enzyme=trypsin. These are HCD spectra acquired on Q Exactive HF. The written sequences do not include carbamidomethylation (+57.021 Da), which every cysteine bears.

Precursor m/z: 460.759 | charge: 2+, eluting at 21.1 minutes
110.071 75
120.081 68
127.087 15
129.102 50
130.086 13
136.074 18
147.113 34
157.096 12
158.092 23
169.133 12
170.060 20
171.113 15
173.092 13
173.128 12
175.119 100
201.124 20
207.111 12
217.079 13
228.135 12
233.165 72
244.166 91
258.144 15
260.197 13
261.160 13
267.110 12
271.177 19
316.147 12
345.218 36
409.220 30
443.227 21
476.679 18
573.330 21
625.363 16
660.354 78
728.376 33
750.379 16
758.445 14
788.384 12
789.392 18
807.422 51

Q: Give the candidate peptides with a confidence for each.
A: IFSEVTPK, probability 99%

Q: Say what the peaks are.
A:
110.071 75 none
120.081 68 Imm-F
127.087 15 none
129.102 50 y1-H2O
130.086 13 y1-NH3
136.074 18 none
147.113 34 y1
157.096 12 none
158.092 23 none
169.133 12 none
170.060 20 none
171.113 15 none
173.092 13 none
173.128 12 int(VT-CO)
175.119 100 none
201.124 20 int(VT)
207.111 12 none
217.079 13 none
228.135 12 none
233.165 72 a2
244.166 91 y2
258.144 15 none
260.197 13 none
261.160 13 b2
267.110 12 none
271.177 19 none
316.147 12 none
345.218 36 y3
409.220 30 none
443.227 21 none
476.679 18 none
573.330 21 y5
625.363 16 none
660.354 78 y6
728.376 33 none
750.379 16 none
758.445 14 none
788.384 12 none
789.392 18 none
807.422 51 y7

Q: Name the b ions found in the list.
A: b2.

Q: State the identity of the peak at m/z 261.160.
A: Ion b2 is the peak at m/z 261.160: the first 2 residues (IF), charge 1+.

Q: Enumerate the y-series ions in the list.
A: y1, y2, y3, y5, y6 and y7.